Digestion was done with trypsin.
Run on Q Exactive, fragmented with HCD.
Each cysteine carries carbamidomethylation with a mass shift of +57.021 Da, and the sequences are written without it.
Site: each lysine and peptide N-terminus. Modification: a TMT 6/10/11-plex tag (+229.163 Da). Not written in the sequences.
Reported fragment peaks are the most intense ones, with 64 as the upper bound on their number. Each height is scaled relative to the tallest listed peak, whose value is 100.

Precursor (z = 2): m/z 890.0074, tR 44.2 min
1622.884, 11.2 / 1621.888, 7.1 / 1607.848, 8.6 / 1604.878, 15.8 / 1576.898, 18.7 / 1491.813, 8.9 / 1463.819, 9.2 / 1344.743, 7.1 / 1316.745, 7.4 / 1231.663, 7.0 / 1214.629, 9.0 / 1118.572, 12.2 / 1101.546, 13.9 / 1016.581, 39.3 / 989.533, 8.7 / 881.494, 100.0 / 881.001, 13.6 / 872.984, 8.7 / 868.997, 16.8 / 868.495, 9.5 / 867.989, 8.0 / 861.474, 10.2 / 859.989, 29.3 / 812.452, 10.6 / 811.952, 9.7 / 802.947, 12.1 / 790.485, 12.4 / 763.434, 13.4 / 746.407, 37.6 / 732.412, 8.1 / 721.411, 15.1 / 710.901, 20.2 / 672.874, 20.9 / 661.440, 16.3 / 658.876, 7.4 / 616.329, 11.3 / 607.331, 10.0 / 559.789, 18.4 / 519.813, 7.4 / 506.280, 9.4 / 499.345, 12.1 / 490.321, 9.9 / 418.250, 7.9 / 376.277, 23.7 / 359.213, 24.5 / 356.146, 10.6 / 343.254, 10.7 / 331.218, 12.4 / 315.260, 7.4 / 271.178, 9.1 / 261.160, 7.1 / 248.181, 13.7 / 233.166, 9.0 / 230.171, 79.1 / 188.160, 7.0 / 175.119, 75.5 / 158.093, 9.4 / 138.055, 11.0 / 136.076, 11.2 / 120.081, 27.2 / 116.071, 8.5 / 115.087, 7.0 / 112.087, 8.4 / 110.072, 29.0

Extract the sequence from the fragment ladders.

The precursor's neutral mass is 1778.000 Da, given m/z 890.0074 and charge 2+.

From a start of water plus a proton (19.018), the y ions read from the C-terminal end:
y1 175.119: +156.101 = R
y 661.440: +486.321 = residues not identified by this step
y 790.485: +129.045 = E
y 1016.581: +226.096 = a gap that may be E + P (this step gives no order)
Delta (MH+ - last y): 762.43 = residues not identified by this step

b ladder, read from the N-terminal end, beginning with a proton (1.007):
b1 359.213: +358.206 = E with the terminal +229.16
b2 506.280: +147.067 = F
b3 607.331: +101.051 = T
b4 763.434: +156.103 = R
b6 989.533: +226.099 = a gap that may be E + P (this step gives no order)
b7 1118.572: +129.039 = E
b8 1231.663: +113.091 = L/I
b9 1344.743: +113.080 = L/I
b10 1491.813: +147.070 = F
b11 1604.878: +113.065 = L/I
(MH+ - H2O) less the final b ion: 156.12 = R

The steps fix EFTR[226.099 Da]ELLFLR, where a mass stands for residues that they leave open. Any L could be I.

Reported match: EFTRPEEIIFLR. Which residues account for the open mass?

- PE: calculated 226.095, observed 226.099
Total: 1777.993 Da calculated, 1778.000 Da from the precursor.

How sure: 99%
Matched peaks: 175.119: y1 | 661.440: y5 | 790.485: y6 | 1016.581: y8 | 710.901: y11^2 | 359.213: b1 | 506.280: b2 | 607.331: b3 | 763.434: b4 | 989.533: b6 | 1118.572: b7 | 559.789: b7^2 | 1231.663: b8 | 616.329: b8^2 | 1344.743: b9 | 672.874: b9^2 | 1491.813: b10 | 746.407: b10^2 | 1604.878: b11 | 802.947: b11^2 | 158.093: y1-NH3 | 271.178: y2-NH3 | 418.250: y3-NH3 | 1101.546: b7-NH3 | 1214.629: b8-NH3 | 331.218: a1 | 1316.745: a9 | 1463.819: a10 | 1576.898: a11 | 881.001: precursor-H2O^2 | 881.494: precursor-NH3^2 | 233.166: int(IF-CO) | 261.160: int(IF) | 356.146: int(PEE) | 112.087: imm R-NH3 | 120.081: imm F | 230.171: intact tag